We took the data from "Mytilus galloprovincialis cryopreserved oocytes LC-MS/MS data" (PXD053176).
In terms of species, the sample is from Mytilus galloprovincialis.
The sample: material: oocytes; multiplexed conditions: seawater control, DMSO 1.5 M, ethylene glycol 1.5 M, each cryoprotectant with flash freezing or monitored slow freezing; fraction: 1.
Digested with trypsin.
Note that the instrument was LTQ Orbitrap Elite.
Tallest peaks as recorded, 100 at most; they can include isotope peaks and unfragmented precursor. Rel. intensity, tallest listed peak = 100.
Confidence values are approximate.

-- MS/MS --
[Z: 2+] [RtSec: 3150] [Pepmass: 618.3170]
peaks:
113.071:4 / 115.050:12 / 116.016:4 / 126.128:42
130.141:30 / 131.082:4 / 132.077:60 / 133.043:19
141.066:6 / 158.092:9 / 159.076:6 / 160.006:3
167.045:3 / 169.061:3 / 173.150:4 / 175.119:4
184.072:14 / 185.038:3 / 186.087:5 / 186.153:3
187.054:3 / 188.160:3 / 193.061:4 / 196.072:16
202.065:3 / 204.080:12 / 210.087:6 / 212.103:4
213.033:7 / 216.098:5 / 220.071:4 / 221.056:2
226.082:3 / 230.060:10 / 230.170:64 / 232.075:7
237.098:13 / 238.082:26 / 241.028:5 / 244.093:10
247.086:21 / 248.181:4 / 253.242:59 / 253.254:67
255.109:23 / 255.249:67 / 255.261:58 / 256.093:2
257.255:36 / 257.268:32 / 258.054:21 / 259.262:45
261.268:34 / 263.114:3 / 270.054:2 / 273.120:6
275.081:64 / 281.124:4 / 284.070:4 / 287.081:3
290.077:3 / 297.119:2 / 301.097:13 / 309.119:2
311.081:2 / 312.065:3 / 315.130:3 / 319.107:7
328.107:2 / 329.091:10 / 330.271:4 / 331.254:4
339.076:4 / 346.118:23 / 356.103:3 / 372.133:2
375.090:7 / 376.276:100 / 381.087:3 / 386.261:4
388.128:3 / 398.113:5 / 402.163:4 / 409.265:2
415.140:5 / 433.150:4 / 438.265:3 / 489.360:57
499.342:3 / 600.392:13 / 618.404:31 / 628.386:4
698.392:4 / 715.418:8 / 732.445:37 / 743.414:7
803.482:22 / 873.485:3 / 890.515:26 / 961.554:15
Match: NC(+57.02)ASANEIK(+229.16)
Certainty: 99%
Lower-ranked matches: none
PTMs: carbamidomethylation on C2 and a TMT 6/10/11-plex tag on K9
Molecular formula: C47[13C]4H87N14[15N]O18S
Calculated monoisotopic mass: 1234.6179 Da
Precursor mass error: +1.3 ppm
Matched intensity: 44%
Taxon: Mytilus galloprovincialis
Residues the ladder does not order: N1-C2, N6-E7
Identified fragments:
376.276: y1
489.360: y2
732.445: y4
803.482: y5
890.515: y6
961.554: y7
275.081: b2
346.118: b3
433.150: b4
600.392: y3-H2O
715.418: y4-NH3
873.485: y6-NH3
258.054: b2-NH3
328.107: b3-H2O
329.091: b3-NH3
415.140: b4-H2O
247.086: a2
255.109: int(SAN-H2O)
273.120: int(SAN)
297.119: int(ANE-H2O)
301.097: int(C(+57.02)AS-H2O)
315.130: int(ANE)
319.107: int(C(+57.02)AS)
402.163: int(SANE)
133.043: imm. C(cam)
230.170: whole tag
126.128: reporter ion
130.141: reporter ion